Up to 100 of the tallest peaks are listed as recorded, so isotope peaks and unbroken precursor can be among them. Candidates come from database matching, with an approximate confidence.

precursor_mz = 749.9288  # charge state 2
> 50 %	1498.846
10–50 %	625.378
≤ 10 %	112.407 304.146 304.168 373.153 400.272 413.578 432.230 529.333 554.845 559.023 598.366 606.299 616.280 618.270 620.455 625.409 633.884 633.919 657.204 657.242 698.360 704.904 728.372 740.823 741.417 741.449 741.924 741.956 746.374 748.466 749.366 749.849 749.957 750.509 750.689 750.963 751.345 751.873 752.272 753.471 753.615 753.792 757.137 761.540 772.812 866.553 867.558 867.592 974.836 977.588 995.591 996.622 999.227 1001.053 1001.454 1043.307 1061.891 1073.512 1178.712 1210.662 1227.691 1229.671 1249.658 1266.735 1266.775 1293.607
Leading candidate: TMASLELKPQKPR
How sure: secure
Not ruled out: none found
Chemical formula: C65H115N19O19S; Precursor error: +6.2 ppm; Cleavages seen: 9 of 12; Observed mass: 1497.843 Da; Order taken from the database: T1-M2, P9-Q10, P12-R13
Assignments: b4-H2O (373.153); y3 (400.272); y9^2 (554.845); y10^2 (598.366); y5 (625.378); y11^2 (633.884); b7-H2O (728.372); precursor-NH3^2 (741.417); precursor-NH3^2 isotope (741.924); b7 (746.374); y6 (753.471); y7 (866.553); y8-H2O (977.588); y8 (995.591); y10-NH3 (1178.712); b11-NH3 (1210.662); b11 (1227.691); y11 (1266.775); precursor (1498.846)

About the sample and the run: Recorded for this sample: organism: Vibrio parahaemolyticus; strain: RIMD2210633. Cleavage enzyme: trypsin.